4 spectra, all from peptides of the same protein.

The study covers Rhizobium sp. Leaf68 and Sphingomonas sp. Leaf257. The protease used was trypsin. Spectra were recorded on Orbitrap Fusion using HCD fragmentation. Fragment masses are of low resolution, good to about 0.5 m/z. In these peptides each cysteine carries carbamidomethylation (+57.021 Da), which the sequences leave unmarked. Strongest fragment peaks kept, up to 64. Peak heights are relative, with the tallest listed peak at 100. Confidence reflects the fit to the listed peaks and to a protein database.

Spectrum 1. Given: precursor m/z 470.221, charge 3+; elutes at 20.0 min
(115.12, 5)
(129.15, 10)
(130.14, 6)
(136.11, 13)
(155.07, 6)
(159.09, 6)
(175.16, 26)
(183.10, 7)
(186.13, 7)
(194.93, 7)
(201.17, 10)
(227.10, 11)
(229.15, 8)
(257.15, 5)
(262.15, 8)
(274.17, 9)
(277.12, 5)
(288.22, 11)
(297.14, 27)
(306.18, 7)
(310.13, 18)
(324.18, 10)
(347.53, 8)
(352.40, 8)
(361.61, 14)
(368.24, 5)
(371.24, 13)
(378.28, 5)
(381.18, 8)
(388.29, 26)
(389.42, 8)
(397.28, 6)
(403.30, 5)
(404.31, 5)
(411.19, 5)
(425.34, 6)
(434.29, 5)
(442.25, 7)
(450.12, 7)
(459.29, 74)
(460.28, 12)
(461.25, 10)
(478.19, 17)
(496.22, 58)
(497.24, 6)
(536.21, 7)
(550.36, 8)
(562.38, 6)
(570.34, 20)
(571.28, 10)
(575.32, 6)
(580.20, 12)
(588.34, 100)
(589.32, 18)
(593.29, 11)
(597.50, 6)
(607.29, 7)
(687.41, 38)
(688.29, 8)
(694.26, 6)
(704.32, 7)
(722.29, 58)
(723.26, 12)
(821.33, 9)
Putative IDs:
* GEHGDPEVEANVR (99%)
Peaks accounted for: 159.09 = a2, 175.16 = y1, 274.17 = y2, 288.22 = b6-H2O++, 297.14 = b6++, 306.18 = b3-H2O, 324.18 = b3, 361.61 = b7++, 371.24 = y3-NH3, 381.18 = b4, 388.29 = y3, 389.42 = y3 isotope, 411.19 = b8++, 442.25 = y4-NH3, 459.29 = y4, 460.28 = y4 isotope, 478.19 = b5-H2O, 496.22 = b5, 497.24 = b5 isotope, 570.34 = y5-H2O, 588.34 = y5, 589.32 = y5 isotope, 593.29 = b6, 687.41 = y6, 688.29 = y6 isotope, 704.32 = b7-H2O, 722.29 = b7, 723.26 = b7 isotope, 821.33 = b8

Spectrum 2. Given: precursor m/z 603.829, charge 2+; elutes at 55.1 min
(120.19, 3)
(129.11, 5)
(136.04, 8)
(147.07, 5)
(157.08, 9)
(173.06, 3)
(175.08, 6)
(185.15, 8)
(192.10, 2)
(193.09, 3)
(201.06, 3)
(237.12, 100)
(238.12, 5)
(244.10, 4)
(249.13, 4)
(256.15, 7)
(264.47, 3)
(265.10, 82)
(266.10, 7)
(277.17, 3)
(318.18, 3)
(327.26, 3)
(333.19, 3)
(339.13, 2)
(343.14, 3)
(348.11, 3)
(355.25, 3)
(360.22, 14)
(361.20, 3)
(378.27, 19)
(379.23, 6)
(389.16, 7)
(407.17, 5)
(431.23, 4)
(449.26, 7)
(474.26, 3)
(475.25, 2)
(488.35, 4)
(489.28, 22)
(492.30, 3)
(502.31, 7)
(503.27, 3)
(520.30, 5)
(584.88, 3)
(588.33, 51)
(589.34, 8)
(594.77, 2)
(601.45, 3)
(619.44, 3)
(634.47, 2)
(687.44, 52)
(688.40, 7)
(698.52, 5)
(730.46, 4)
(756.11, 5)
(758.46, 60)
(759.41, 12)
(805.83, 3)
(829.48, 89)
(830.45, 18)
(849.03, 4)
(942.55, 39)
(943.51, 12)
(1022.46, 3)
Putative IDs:
* TYIAAVVENAR (99%)
Peaks accounted for: 136.04 = immonium Y, 157.08 = y1-H2O, 175.08 = y1, 237.12 = a2, 265.10 = b2, 360.22 = y3 or b3-H2O, 378.27 = b3, 379.23 = b3 isotope, 431.23 = b4-H2O, 449.26 = b4, 489.28 = y4, 492.30 = a5, 502.31 = b5-H2O, 503.27 = b5-H2O isotope, 520.30 = b5, 588.33 = y5, 589.34 = y5 isotope, 601.45 = b6-H2O, 619.44 = b6, 687.44 = y6, 688.40 = y6 isotope, 758.46 = y7, 759.41 = y7 isotope, 829.48 = y8, 830.45 = y8 isotope, 942.55 = y9

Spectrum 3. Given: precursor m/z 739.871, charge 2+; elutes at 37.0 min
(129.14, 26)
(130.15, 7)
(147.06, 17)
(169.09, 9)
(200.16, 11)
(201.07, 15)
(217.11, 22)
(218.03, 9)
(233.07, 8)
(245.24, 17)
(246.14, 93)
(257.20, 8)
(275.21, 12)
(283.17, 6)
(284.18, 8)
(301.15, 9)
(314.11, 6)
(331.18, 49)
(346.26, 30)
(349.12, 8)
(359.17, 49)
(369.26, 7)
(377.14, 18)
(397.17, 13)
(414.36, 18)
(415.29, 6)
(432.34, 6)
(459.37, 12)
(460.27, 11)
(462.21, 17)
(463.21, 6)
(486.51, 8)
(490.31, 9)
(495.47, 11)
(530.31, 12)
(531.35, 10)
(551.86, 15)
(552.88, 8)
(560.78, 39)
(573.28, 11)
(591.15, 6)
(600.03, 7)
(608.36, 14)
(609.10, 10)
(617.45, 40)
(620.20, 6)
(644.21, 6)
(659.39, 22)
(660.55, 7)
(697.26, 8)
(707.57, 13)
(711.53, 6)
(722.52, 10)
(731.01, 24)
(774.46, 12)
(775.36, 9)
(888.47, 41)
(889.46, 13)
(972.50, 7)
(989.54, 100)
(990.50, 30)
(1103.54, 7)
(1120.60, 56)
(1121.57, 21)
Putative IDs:
* GGMIMTNDEAIAKK (99%)
Peaks accounted for: 129.14 = y1-H2O, 147.06 = y1, 246.14 = b3, 257.20 = y2-H2O, 275.21 = y2, 331.18 = a4, 346.26 = y3, 359.17 = b4, 459.37 = y4, 462.21 = a5, 490.31 = b5, 495.47 = y9++, 530.31 = y5, 560.78 = y10++, 573.28 = b6-H2O, 591.15 = b6, 617.45 = y11++, 659.39 = y6, 660.55 = y6 isotope, 711.53 = y13++, 731.01 = precursor-H2O++, 774.46 = y7, 888.47 = y8, 889.46 = y8 isotope, 972.50 = y9-NH3, 989.54 = y9, 990.50 = y9 isotope, 1103.54 = y10-NH3, 1120.60 = y10, 1121.57 = y10 isotope

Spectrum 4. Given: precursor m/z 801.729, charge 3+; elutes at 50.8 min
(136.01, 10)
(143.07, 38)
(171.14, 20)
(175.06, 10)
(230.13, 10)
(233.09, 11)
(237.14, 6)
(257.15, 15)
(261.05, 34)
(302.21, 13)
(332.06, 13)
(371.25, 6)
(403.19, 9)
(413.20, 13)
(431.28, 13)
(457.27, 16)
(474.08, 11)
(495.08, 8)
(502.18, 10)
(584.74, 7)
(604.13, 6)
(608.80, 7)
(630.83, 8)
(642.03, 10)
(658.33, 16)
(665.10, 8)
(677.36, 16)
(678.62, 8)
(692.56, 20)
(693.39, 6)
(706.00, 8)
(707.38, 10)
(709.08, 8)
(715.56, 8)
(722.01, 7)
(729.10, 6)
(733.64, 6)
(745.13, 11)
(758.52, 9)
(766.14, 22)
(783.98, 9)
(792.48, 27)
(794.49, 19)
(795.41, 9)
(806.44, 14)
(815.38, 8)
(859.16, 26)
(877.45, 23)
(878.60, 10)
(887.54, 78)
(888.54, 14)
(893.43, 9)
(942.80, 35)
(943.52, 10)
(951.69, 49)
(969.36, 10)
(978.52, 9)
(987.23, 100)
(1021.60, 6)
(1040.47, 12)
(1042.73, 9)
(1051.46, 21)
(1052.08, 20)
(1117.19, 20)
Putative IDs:
* AVMEAQGSVFTNKYAEGYPGKR (99%)
Peaks accounted for: 136.01 = immonium Y, 143.07 = a2, 171.14 = b2, 175.06 = y1, 302.21 = b3, 403.19 = a4, 413.20 = b4-H2O, 431.28 = b4, 457.27 = y4, 502.18 = b5, 584.74 = y10++, 642.03 = y11++, 677.36 = y6, 692.56 = y12++, 766.14 = y13++, 806.44 = y7, 815.38 = y14++, 859.16 = y15++, 877.45 = y8, 878.60 = y8 isotope, 887.54 = y16++, 951.69 = y17++, 987.23 = y18++, 1040.47 = y9, 1051.46 = y19++ or b20++, 1117.19 = y20++

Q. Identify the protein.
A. Serine hydroxymethyltransferase (glyA, A0A7Y7QY00, Sphingomonas sanguinis).

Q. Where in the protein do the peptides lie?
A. AVMEAQGSVFTNKYAEGYPGKR (51-72), GGMIMTNDEAIAKK (246-259), TYIAAVVENAR (294-304), GEHGDPEVEANVR (405-417).

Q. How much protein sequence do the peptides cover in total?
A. 14% of the protein: 60 of 432 residues.